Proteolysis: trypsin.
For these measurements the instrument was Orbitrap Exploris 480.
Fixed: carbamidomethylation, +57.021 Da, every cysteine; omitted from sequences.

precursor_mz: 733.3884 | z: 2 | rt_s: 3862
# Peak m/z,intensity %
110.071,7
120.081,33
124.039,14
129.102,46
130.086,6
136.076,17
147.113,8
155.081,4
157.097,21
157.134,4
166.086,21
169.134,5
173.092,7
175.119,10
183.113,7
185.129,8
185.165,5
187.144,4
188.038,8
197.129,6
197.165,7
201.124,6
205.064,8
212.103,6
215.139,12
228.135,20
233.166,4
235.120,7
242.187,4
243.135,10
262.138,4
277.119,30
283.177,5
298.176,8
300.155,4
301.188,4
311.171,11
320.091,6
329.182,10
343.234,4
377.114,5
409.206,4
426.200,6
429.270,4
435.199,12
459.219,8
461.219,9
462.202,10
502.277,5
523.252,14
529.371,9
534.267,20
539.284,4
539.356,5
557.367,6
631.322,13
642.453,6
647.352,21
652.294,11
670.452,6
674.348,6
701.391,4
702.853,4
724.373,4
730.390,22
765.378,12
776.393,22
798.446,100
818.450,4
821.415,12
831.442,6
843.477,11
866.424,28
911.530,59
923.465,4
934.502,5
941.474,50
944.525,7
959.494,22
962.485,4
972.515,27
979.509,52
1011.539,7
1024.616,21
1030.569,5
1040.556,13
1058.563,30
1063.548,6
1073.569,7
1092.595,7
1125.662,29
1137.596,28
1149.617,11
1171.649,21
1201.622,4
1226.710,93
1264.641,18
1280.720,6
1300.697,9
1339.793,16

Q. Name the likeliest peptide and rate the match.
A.
#1 VGATPVPHAEVLEF: almost certain, 99%

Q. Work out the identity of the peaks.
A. 166.086: y1, 941.474: y8, 1137.596: y10, 157.097: b2, 228.135: b3, 329.182: b4, 959.494: b10, 1058.563: b11, 1171.649: b12, 1300.697: b13, 277.119: y2-18, 923.465: y8-18, 311.171: b4-18, 129.102: a2, 301.188: a4, 1030.569: a11, 298.176: internal-TPV, 300.155: internal-AEV, 435.199: internal-PHAE, 502.277: internal-PVPHA, 534.267: internal-PHAEV, 631.322: internal-PVPHAE, 647.352: internal-PHAEVL, 110.071: imm H, 120.081: imm F

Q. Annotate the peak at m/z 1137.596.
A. At m/z 1137.596: y10, corresponding to the last 10 residues (PVPHAEVLEF), charge 1+.

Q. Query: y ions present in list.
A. y1, y8 and y10.